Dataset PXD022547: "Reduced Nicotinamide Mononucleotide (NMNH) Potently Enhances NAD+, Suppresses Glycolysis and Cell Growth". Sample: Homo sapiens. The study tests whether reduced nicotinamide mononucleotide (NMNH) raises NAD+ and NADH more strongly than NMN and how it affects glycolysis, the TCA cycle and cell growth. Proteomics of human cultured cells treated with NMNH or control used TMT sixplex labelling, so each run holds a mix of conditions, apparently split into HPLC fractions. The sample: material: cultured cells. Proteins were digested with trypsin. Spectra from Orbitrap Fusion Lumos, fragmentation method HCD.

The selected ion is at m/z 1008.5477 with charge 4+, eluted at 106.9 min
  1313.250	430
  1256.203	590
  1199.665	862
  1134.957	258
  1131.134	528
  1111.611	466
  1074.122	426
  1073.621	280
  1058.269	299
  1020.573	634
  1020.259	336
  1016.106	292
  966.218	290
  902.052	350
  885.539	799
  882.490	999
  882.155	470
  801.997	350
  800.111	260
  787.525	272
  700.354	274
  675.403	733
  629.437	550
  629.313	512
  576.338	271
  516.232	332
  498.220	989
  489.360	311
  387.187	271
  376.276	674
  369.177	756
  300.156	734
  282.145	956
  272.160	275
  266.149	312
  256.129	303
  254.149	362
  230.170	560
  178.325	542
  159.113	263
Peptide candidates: {"(+42.01)-ASVSELAC(+57.02)IYSALILHDDEVTVTEDK(+229.16)INALIK(+229.16)": "99%"}
Monoisotopic mass: 4030.1590 Da | Intensity explained: 61% | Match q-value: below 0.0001 | From protein: Large ribosomal subunit protein P1 (RPLP1, P05386) | Protein's organism: Homo sapiens | Observed mass: 4030.162 Da
Assignments: {"498.220": "b5-H2O", "282.145": "b3-H2O", "1199.665": "y17++", "369.177": "b4-H2O", "300.156": "b3", "376.276": "y1", "1256.203": "y18++", "230.170": "intact tag", "629.437": "y7++", "1131.134": "y16++", "629.313": "b6", "1074.122": "y15++ isotope", "801.997": "y10++", "902.052": "y12++", "516.232": "b5", "489.360": "y2", "1016.106": "y14++", "1073.621": "y15++", "272.160": "a3", "700.354": "b7", "787.525": "y5", "387.187": "b4", "800.111": "y17+++", "1134.957": "y26+++"}